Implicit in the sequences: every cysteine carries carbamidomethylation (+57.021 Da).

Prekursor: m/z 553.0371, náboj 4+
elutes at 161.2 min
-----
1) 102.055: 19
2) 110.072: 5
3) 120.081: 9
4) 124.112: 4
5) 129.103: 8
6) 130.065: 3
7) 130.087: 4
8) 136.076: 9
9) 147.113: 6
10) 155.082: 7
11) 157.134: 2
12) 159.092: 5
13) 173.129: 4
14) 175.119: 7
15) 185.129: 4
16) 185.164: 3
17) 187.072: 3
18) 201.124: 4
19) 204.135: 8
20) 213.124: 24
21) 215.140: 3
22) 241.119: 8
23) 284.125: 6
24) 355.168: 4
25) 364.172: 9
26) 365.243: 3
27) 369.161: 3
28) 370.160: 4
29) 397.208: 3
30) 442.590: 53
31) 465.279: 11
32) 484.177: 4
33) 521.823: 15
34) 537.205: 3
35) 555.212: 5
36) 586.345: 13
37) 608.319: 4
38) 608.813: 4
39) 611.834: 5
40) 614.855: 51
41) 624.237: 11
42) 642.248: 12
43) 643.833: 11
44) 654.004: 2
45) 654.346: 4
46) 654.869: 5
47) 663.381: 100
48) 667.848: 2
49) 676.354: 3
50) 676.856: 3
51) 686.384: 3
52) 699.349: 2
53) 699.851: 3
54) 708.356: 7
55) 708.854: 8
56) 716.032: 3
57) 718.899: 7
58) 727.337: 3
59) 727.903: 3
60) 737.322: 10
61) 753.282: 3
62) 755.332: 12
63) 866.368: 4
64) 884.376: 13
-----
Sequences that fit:
  GSDHSASLEPGELAELVRSVR (99%)
Calculated monoisotopic mass: 2208.1135 Da
Mass error: +2.6 ppm
Bond coverage: 11 of 20
Protein's organism: Homo sapiens
Measured neutral mass: 2208.119 Da
Residues the ladder does not order: G1-S5, A14-E15, L16-V20
Peaks accounted for: 663.381: y12++, 442.590: y12+++, 614.855: y11++, 102.055: E immonium, 521.823: y9++, 586.345: y10++, 884.376: b9, 642.248: b7, 755.332: b8, 465.279: y8++, 624.237: b7-H2O, 737.322: b8-H2O, 718.899: y13-H2O++, 175.119: y1, 155.082: internal PG, 284.125: internal EPG, 110.072: H immonium, 555.212: b6, 654.869: y12-NH3++, 173.129: internal SL-CO, 201.124: internal SL, 185.129: internal LA, 484.177: b5, 866.368: b9-H2O, 369.161: b8-H2O++, 187.072: internal GE, 365.243: y6++, 727.337: a8, 397.208: internal LEPG, 727.903: y13++, 537.205: b6-H2O, 157.134: internal LA-CO

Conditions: The biological source of the sample is Homo sapiens. Conditions of this sample: method: Q Exactive, LC-MS/MS. The sample was digested using trypsin. How were the ions fragmented? By HCD.